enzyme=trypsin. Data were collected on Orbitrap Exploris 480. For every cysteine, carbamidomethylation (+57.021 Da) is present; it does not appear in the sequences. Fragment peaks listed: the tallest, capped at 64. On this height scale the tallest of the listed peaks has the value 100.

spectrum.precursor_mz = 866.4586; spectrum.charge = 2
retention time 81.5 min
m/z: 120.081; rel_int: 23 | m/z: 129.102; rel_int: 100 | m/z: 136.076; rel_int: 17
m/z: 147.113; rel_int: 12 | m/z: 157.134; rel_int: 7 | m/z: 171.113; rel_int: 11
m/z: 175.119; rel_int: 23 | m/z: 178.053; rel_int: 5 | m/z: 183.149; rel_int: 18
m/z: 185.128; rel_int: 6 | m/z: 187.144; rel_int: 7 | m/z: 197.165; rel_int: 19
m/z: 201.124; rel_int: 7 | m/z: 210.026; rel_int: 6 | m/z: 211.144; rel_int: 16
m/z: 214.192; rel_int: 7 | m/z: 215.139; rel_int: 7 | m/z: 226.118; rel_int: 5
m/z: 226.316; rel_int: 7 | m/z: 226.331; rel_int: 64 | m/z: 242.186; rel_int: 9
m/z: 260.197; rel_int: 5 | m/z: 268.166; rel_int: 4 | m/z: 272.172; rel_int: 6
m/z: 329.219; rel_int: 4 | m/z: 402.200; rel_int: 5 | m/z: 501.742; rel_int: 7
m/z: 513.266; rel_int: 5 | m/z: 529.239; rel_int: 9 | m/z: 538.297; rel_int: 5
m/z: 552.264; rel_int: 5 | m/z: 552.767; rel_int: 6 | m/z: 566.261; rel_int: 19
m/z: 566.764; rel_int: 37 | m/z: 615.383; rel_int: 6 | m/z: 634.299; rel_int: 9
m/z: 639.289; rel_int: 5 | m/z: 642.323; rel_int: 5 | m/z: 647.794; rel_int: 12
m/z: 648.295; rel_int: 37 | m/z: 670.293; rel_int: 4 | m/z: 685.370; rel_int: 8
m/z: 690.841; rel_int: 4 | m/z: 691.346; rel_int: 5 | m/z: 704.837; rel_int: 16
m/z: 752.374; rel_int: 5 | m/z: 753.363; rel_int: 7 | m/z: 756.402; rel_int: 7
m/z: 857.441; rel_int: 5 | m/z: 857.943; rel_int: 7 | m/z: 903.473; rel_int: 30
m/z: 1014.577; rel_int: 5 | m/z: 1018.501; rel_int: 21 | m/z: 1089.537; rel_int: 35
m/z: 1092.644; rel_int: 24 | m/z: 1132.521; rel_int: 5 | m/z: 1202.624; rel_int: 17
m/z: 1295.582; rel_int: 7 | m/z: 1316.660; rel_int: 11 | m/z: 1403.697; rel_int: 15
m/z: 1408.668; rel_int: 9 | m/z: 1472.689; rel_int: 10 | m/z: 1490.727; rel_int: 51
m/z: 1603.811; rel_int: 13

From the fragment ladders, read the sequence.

The neutral mass calculated from the precursor m/z 866.4586 and charge 2+ is 1730.903 Da.

Series: y; read from: C-terminus; start: water plus a proton (19.018):
y1 175.119: +156.101 = R
y(n) 538.297: +363.178 = an unassigned stretch
y(n) 685.370: +147.073 = F
y(n) 756.402: +71.032 = A
y(n) 903.473: +147.071 = F
y(n) 1018.501: +115.028 = D
y(n) 1089.537: +71.036 = A
y(n) 1202.624: +113.087 = L/I
y(n) 1316.660: +114.036 = N
y(n) 1403.697: +87.037 = S
y(n) 1490.727: +87.030 = S
y(n) 1603.811: +113.084 = L/I
Last y ion to MH+: 128.10 = K

Beginning at a proton (1.007), read the b ions from the N-terminus:
b2 242.186: +241.179 = a gap that fits K + L/I (order open)
b3 329.219: +87.033 = S

Reading, N- to C-terminus: KLSSNLADFAF(363.178 Da)R (unresolved stretches are given as masses). Any L could be I.

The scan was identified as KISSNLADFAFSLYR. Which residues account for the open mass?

363.178 Da is SLY, whose residues add up to 363.179.
Total: 1730.899 Da calculated, 1730.903 Da from the precursor.

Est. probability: 0.99
Identified fragments:
1490.727,y13
1089.537,y9
903.473,y7
175.119,y1
120.081,imm F
1018.501,y8
1202.624,y10
136.076,imm Y
1403.697,y12
1603.811,y14
1316.660,y11
242.186,b2
685.370,y5
756.402,y6
857.943,p-NH3++
214.192,a2
402.200,ISSN internal
538.297,y4
513.266,b5-NH3
329.219,b3